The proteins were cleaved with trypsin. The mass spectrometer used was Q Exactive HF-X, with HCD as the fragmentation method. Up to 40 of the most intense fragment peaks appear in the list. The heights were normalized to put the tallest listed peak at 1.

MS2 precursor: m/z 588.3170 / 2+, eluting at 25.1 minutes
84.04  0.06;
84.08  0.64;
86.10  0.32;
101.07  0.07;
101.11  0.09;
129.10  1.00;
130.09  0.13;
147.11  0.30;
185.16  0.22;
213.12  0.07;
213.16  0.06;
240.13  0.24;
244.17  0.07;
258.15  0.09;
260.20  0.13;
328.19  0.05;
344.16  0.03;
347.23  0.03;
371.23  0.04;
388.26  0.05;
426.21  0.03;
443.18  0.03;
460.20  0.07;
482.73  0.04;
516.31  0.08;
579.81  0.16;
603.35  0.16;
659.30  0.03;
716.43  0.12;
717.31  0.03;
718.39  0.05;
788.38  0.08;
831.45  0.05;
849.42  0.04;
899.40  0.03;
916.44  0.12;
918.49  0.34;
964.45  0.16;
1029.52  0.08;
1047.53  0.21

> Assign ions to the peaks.
147.11 [y1 +K] | 260.20 [y2 +I] | 388.26 [y3 +Q] | 516.31 [y5 +GA] | 603.35 [y6 +S] | 716.43 [y7 +L] | 831.45 [y8 +D] | 918.49 [y9 +S] | 1047.53 [y10 +E] | 258.15 [b2 +KE] | 460.20 [b4 +SD] | 788.38 [b8] | 916.44 [b9 +Q] | 1029.52 [b10 +I] | 129.10 [y1-H2O] | 130.09 [y1-NH3] | 371.23 [y3-NH3] | 240.13 [b2-H2O] | 443.18 [b4-NH3] | 899.40 [b9-NH3] | 101.11 [a1] | 579.81 [prec-NH3(2+)] | 344.16 [internal-SGAQ] | 84.04 [immonium E-H2O] | 84.08 [immonium K-NH3] | 86.10 [immonium L/I] | 101.07 [immonium Q]

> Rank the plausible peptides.
KESDLSGAQIK
Certainty: very high
Not ruled out: none found

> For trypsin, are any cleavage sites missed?
1 found, after K1.

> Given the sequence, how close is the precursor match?
Since the calculated m/z is 588.3170, the error works out to +0.1 ppm.

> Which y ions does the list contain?
y1, y2, y3, y5, y6, y7, y8, y9 and y10.

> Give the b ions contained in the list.
b2, b4, b8, b9 and b10.